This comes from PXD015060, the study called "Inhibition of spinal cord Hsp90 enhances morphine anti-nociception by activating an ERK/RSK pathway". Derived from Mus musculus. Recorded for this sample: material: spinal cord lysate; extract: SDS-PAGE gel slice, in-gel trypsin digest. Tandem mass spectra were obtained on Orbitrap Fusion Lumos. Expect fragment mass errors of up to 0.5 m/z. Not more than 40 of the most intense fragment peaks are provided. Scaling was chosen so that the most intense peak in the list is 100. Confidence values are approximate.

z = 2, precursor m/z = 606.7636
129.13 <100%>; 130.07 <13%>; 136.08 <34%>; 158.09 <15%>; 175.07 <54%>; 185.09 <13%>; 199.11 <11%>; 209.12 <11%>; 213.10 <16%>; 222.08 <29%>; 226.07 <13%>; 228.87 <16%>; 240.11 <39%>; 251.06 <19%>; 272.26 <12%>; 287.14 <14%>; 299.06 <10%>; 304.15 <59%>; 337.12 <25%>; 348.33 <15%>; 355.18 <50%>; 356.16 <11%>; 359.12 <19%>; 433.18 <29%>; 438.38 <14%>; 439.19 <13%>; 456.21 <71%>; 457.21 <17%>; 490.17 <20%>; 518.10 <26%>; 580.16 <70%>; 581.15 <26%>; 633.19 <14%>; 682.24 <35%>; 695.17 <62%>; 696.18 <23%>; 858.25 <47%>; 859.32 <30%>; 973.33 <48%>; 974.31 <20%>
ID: [Ammonia-loss]-QKDYDFEER
Assignment confidence: 0.99
Formula: C53H73N13O20
Precursor error: +2.6 ppm
Interpreted peaks: y1+ 175.07, y2+ 304.15, y3+ 433.18, y4+ 580.16, y5+ 695.17, y5++ 348.33, y6+ 858.25, y7+ 973.33, b2+ 240.11, b3+ 355.18, b4+ 518.10, b5+ 633.19, y1-NH3+ 158.09, y2-NH3+ 287.14, b2-H2O+ 222.08, b3-H2O+ 337.12, a4+ 490.17, imm. Y 136.08, b3+ isotope 356.16, y4+ isotope 581.15, y5+ isotope 696.18, y6+ isotope 859.32, y7+ isotope 974.31